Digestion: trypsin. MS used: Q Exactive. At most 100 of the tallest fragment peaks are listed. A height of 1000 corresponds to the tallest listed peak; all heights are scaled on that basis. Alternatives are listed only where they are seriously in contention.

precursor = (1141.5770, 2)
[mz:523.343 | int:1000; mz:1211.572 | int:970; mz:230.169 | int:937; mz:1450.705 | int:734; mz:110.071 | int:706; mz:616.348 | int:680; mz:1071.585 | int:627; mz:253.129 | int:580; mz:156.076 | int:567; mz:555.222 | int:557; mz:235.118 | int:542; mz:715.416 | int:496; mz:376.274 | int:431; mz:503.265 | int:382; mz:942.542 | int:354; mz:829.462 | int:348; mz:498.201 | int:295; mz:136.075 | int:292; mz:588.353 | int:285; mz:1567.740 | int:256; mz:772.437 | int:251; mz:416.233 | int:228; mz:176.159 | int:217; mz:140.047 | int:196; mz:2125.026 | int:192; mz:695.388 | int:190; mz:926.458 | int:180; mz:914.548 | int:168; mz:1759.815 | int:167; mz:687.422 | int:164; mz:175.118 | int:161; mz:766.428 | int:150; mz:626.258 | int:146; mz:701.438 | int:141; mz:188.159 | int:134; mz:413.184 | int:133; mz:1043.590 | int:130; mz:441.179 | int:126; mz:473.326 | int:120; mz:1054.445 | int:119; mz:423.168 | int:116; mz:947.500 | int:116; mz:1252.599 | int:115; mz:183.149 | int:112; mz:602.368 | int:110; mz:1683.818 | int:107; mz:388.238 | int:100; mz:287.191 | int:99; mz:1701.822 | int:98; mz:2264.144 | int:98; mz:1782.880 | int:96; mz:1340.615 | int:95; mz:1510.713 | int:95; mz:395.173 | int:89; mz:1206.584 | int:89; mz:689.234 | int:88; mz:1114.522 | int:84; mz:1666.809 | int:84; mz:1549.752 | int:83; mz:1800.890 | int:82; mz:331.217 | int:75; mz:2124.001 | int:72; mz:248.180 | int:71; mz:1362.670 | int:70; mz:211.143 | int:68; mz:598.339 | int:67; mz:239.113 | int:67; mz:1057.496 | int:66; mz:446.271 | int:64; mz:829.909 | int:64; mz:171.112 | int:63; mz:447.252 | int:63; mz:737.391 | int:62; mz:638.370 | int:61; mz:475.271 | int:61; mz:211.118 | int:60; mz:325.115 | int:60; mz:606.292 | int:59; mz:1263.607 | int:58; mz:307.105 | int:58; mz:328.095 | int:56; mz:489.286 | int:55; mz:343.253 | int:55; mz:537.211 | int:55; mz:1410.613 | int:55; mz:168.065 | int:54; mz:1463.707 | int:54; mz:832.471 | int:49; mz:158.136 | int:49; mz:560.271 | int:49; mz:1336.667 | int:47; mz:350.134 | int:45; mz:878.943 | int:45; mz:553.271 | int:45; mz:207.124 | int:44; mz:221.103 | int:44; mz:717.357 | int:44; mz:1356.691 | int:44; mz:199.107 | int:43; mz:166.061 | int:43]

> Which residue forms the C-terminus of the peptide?
Lysine, K.

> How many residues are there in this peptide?
18 amino acid residues.

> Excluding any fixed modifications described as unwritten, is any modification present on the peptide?
Yes, specifically a TMT 6/10/11-plex tag on the N-terminus, carbamidomethylation on C13 and a TMT 6/10/11-plex tag on K18.

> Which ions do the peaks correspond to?
376.274 = y1; 523.343 = y2; 638.370 = y3; 695.388 = y4; 766.428 = y5; 926.458 = y6; 1057.496 = y7; 1114.522 = y8; 1211.572 = y9; 606.292 = y9^2; 1340.615 = y10; 1510.713 = y12; 1567.740 = y13; 1666.809 = y14; 287.191 = b1; 416.233 = b2; 503.265 = b3; 616.348 = b4; 715.416 = b5; 772.437 = b6; 829.462 = b7; 942.542 = b8; 1071.585 = b9; 1356.691 = b12; 1759.815 = b16; 598.339 = b4-H2O; 388.238 = a2; 475.271 = a3; 588.353 = a4; 687.422 = a5; 914.548 = a8; 1043.590 = a9; 171.112 = internal GL; 230.169 = tag ion

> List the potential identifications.
1. (tmt)-GESLVGGLEPGMC(cam)AGDFK(tmt), 0.99

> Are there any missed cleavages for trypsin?
There are none.

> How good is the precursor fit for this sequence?
The calculated m/z equals 1141.5817; accordingly, the error equals -4.1 ppm.

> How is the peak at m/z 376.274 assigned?
m/z 376.274 is y1: the last residue (K), charge 1+.